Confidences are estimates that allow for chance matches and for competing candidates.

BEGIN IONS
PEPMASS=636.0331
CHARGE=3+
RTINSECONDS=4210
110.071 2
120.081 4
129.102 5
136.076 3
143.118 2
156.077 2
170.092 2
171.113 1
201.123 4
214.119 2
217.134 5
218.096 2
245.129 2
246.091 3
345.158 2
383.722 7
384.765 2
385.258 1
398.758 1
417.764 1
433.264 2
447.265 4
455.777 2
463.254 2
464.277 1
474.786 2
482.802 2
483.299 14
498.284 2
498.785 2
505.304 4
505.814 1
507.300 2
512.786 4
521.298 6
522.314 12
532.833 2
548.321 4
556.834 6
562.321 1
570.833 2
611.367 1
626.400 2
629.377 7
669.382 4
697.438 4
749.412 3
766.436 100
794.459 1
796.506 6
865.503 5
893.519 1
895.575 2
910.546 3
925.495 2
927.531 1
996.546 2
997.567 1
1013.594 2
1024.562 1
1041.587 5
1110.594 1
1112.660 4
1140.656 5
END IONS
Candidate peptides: {"DLRKLAVNMVPFPRLH": "99%"}
Modified residues: none
Molecular formula: C87H144N26O20S
Calculated monoisotopic mass: 1905.0771 Da
Precursor error: +0.2 ppm
Bond coverage: 9 of 15
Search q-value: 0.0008
Observed mass: 1905.077 Da
Order taken from the database: D1-L5, P13-L15
Fragment assignments: 156.077: y1 | 522.314: y4 | 669.382: y5 | 766.436: y6 | 383.722: y6²⁺ | 865.503: y7 | 996.546: y8 | 1110.594: y9 | 626.400: b5 | 697.438: b6 | 796.506: b7 | 398.758: b7²⁺ | 910.546: b8 | 455.777: b8²⁺ | 1041.587: b9 | 521.298: b9²⁺ | 1140.656: b10 | 570.833: b10²⁺ | 749.412: y6-NH3 | 893.519: b8-NH3 | 447.265: b8-NH3²⁺ | 1024.562: b9-NH3 | 512.786: b9-NH3²⁺ | 562.321: b10-NH3²⁺ | 201.123: a2 | 1013.594: a9 | 1112.660: a10 | 143.118: AV-CO internal | 171.113: AV internal | 214.119: VN internal | 217.134: PF-CO internal | 218.096: NM-CO internal | 245.129: PF internal | 246.091: NM internal | 345.158: VNM internal | 498.284: PFPR internal | 611.367: PFPRL internal | 110.071: immonium H | 120.081: immonium F

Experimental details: The study's record names Escherichia coli and Homo sapiens. Recorded for this sample: strain: A549; material: cells. Peptides analyzed as is, no protease digest. For these measurements the instrument was Orbitrap Exploris 480 and fragmentation was done by HCD.